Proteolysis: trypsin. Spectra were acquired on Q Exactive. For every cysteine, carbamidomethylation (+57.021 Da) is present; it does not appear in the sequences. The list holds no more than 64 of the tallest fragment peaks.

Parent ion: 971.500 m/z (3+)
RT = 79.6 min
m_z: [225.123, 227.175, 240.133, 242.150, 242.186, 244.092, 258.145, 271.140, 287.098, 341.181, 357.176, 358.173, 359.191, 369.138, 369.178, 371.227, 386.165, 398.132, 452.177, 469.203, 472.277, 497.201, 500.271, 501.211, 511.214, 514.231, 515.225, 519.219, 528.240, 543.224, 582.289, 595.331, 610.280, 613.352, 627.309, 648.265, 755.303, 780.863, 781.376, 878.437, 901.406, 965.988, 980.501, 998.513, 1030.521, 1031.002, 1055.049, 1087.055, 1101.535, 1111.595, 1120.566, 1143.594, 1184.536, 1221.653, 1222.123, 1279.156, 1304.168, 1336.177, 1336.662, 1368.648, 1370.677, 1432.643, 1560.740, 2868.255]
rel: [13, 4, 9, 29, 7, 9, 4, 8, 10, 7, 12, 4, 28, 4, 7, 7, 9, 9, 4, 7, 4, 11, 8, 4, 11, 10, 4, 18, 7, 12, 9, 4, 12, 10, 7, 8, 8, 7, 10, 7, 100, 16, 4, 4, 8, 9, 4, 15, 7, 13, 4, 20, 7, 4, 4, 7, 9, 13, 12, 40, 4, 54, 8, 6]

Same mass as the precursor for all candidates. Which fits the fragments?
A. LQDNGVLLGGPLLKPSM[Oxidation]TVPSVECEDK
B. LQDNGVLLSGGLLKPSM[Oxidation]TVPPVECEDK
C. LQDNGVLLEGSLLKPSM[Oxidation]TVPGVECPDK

Option C: LQDNGVLLEGSLLKPSM[Oxidation]TVPGVECPDK. In terms of matched b and y ions, the counts are 9 for A, 9 for B and 19 for C.

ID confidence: 99%
Peak identities: b2-NH3 225.123; int. LL 227.175; int. GSL-H2O 240.133; b2 242.150; int. LK 242.186; int. QD 244.092; int. GSL 258.145; int. NGV 271.140; int. DNG 287.098; y3-H2O 341.181; b3 357.176; y3 359.191; int. GSLL 371.227; int. DNGV 386.165; y4-H2O 501.211; b5-NH3 511.214; y4 519.219; b5 528.240; int. PGVEC 543.224; b6-NH3 610.280; b6 627.309; y5 648.265; y14++ 780.863; y8 901.406; y18++ 965.988; y19-CH4SO++ 998.513; y19++ 1030.521; b20++ 1055.049; y20++ 1087.055; y10 1101.535; y21-CH4SO++ 1111.595; y21++ 1143.594; y23++ 1221.653; y25-CH4SO++ 1304.168; y25++ 1336.177; y13-CH4SO 1368.648; y13 1432.643; y14 1560.740